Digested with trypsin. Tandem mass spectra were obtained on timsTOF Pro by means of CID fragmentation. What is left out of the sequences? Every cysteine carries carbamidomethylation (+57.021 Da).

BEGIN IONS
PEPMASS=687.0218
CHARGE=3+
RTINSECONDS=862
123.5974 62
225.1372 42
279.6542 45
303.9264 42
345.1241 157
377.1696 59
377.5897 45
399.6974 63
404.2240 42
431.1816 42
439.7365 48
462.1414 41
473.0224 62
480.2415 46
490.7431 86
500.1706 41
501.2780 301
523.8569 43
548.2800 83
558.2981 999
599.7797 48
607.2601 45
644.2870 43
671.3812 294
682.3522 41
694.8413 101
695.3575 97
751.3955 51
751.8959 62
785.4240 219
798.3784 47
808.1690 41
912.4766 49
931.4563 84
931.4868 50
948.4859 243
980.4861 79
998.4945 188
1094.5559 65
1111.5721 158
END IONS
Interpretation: (fo)-ANMPDKIISLYNIGPAASR [fair, 70%]; or ANMPDK(fo)IISLYNIGPAASR [speculative, 5%]
The doubt is over which residue is modified.
Observed mass: 2058.044 Da
Peak assignments (first sequence):
558.2981 → y(6)
501.2780 → y(5)
671.3812 → y(7)
948.4859 → y(9)
785.4240 → y(8)
998.4945 → b(9)
1111.5721 → b(10)
345.1241 → b(3)
694.8413 → b(12)++
490.7431 → b(9)-H2O++
931.4563 → y(9)-NH3
980.4861 → b(9)-H2O
1094.5559 → b(10)-NH3
399.6974 → b(7)++
751.8959 → b(13)++ M+1
751.3955 → b(13)++
798.3784 → b(7)
279.6542 → y(6)++
404.2240 → y(4)